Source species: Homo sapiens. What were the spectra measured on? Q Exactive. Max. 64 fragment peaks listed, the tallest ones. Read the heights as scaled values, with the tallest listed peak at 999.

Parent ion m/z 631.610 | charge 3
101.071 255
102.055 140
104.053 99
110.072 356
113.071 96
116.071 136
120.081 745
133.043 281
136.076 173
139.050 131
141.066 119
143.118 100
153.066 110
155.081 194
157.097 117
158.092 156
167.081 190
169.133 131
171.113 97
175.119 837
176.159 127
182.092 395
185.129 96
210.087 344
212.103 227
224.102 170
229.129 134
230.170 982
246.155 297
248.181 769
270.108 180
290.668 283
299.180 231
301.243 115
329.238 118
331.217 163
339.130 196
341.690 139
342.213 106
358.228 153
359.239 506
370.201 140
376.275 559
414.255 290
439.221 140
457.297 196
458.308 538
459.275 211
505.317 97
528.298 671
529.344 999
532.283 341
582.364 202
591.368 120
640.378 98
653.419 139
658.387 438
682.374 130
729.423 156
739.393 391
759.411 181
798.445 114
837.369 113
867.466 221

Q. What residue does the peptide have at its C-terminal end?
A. Arginine, i.e. R.

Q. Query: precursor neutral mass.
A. By the relation M = (m/z − 1.00728) × 3, M is 1891.808 Da.

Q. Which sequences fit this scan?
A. [TMT6plex]-TQS[Phospho]PGGC[Carbamidomethyl]S[Phospho]AEAVLAR, probability 99%

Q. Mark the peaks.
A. 175.119 is y1; 246.155 is y2; 359.239 is y3; 458.308 is y4; 529.344 is y5; 658.387 is y6; 729.423 is y7; 331.217 is b1; 459.275 is b2; 837.369 is b6; 158.092 is y1-NH3; 229.129 is y2-NH3; 342.213 is y3-NH3; 640.378 is y6-H2O; 798.445 is y8-H3PO4; 528.298 is b3-H3PO4; 682.374 is b5-H3PO4; 739.393 is b6-H3PO4; 212.103 is PGG internal; 101.071 is Q immonium; 102.055 is E immonium; 133.043 is C(cam) immonium; 230.170 is cleaved tag